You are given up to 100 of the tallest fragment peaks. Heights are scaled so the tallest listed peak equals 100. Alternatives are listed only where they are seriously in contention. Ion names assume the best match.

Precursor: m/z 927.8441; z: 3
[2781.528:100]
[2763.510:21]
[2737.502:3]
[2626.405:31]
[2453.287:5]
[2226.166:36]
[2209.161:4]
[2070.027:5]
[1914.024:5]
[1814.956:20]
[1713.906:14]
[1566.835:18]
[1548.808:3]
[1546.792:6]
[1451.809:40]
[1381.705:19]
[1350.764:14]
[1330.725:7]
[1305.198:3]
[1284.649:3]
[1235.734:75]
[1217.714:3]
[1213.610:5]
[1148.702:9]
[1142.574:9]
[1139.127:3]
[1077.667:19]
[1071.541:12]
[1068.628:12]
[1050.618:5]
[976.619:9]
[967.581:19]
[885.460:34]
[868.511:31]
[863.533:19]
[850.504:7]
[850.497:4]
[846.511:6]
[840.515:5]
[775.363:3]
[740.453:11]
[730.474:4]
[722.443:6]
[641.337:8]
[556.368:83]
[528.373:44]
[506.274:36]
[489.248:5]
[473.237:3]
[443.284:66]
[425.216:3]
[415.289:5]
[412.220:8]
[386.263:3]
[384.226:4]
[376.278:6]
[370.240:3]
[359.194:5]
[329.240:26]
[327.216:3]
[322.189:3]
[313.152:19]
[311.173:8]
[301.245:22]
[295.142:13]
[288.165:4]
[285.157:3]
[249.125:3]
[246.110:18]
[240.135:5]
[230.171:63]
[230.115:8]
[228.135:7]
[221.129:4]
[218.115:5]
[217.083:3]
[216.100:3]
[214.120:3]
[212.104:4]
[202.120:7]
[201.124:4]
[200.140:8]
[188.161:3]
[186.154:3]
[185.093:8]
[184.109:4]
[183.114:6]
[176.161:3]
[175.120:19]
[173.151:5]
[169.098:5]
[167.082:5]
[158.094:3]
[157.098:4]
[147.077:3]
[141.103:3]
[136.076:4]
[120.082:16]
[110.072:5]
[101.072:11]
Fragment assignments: 175.12 -> y1 +R | 322.19 -> y2 +F | 506.27 -> y4 +PS | 863.53 -> y5 +K(tmt) | 976.62 -> y6 +I | 1077.67 -> y7 +T | 1148.70 -> y8 +A | 1235.73 -> y9 +S | 1350.76 -> y10 +D | 1451.81 -> y11 +T | 1566.84 -> y12 +D | 1713.91 -> y13 +F | 1814.96 -> y14 +T | 1914.02 -> y15 +V | 2226.17 -> y18 +PSQ | 2453.29 -> y20 +NI | 329.24 -> b1 +(tmt)-V | 443.28 -> b2 +N | 556.37 -> b3 +I | 740.45 -> b5 +PS | 868.51 -> b6 +Q | 967.58 -> b7 +V | 1068.63 -> b8 +T | 1330.73 -> b10 +FD | 1546.79 -> b12 +TD | 158.09 -> y1-NH3 | 489.25 -> y4-NH3 | 846.51 -> y5-NH3 | 1217.71 -> y9-H2O | 722.44 -> b5-H2O | 850.50 -> b6-H2O | 1050.62 -> b8-H2O | 301.25 -> a1 | 415.29 -> a2 | 528.37 -> a3 | 840.52 -> a6 | 2781.53 -> p | 157.10 -> int PS-CO | 167.08 -> int PS-H2O | 183.11 -> int VT-H2O | 185.09 -> int PS | 200.14 -> int NI-CO | 201.12 -> int VT | 216.10 -> int SQ | 217.08 -> int DT | 221.13 -> int TF-CO | 228.14 -> int NI | 249.13 -> int TF | 295.14 -> int PSQ-H2O | 313.15 -> int PSQ | 412.22 -> int NIPS | 101.07 -> imm(Q) | 120.08 -> imm(F) | 230.17 -> intact tag
Sequences that fit:
1) (tmt)-VNIPSQVTFDTDSATIK(tmt)PSFR, probability 0.99
Modified residues: a TMT 6/10/11-plex tag on the N-terminus and a TMT 6/10/11-plex tag on K17 | Formula: C119[13C]8H203N29[15N]2O38 | Calculated mass: 2780.5114 Da | Mass error: -0.3 ppm | Share of listed intensity explained: 76% | Protein match: OmpA family protein (H16_A2944, Q0K7K1) | Species: Cupriavidus necator | Precursor neutral mass: 2780.510 Da

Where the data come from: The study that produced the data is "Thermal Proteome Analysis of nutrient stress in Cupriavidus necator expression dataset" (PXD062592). Origin (species): Cupriavidus necator H16. The sample: strain: H16; material: cells. Peptides were produced with trypsin as the protease. Tandem mass spectra were obtained on Q Exactive. Peaks come from MaxQuant's processed lists, in which most multiply charged fragments are given as 1+.